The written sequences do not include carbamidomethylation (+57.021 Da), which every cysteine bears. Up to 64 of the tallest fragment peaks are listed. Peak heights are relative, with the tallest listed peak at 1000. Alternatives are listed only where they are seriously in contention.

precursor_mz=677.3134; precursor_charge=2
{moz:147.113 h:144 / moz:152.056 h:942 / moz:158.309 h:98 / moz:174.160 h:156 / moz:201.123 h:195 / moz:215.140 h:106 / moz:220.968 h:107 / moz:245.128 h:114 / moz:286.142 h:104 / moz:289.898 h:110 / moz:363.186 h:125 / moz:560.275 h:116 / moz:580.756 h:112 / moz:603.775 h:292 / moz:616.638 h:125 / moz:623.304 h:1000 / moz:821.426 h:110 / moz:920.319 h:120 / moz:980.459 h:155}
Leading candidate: FPELEDPYTDK - confident, 99%
Modified residues: none
Theoretical neutral mass: 1352.6136 Da
Error: -1.0 ppm
Intensity explained: 43%
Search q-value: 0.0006
Order not shown by the fragments: L4-D6, P7-Y8, T9-D10
Marked peaks:
  147.113 y1
  363.186 y3
  623.304 y5
  980.459 y8
  603.775 y10++
  245.128 b2

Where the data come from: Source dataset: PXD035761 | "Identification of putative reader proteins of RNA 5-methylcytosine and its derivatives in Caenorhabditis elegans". The biological material was derived from Caenorhabditis elegans. The sample: material: whole worm lysate, RNA bait pulldown; time: gravid adult; medium: NGM plates with E. coli HB101. Enzyme: trypsin. The instrument was Q Exactive. Multiply charged fragments may be listed at their singly charged m/z, since the data were charge-deconvoluted.